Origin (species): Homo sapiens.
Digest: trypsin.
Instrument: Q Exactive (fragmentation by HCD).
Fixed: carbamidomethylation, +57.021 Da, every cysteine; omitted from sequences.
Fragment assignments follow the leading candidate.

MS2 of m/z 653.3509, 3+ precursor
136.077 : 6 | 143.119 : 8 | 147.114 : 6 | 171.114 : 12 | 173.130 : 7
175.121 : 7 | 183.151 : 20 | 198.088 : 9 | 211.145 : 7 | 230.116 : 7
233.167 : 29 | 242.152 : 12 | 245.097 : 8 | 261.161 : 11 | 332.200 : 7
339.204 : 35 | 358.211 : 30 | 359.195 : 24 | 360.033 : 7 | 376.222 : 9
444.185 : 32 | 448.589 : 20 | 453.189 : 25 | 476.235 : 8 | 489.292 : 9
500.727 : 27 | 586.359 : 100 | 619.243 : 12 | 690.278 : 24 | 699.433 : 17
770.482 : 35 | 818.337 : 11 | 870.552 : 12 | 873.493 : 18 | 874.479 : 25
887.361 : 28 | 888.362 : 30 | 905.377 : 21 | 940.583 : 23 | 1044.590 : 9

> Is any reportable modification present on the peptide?
Yes, specifically oxidation on M1.

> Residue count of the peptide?
A total of 19 residues.

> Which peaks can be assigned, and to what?
147.114 [y1]; 376.222 [y3]; 586.359 [y5]; 699.433 [y6]; 770.482 [y7]; 940.583 [y9]; 245.097 [b2]; 619.243 [b6]; 690.278 [b7]; 818.337 [b8]; 905.377 [b9]; 358.211 [y3-H2O]; 359.195 [y3-NH3]; 887.361 [b9-H2O]; 143.119 [int AV-CO]; 171.114 [int AV]; 183.151 [int LP-CO]; 211.145 [int LP]; 230.116 [int QT]; 242.152 [int LQ]; 339.204 [int PLQ]; 888.362 [b9-H2O M+1]

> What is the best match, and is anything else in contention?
{"M[Oxidation]PSESAAQSLAVALPLQTK": 0.99}

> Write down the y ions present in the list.
y1, y3, y5, y6, y7 and y9.

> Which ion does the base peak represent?
m/z 586.359 represents y5, namely the last 5 residues (PLQTK), charge 1+.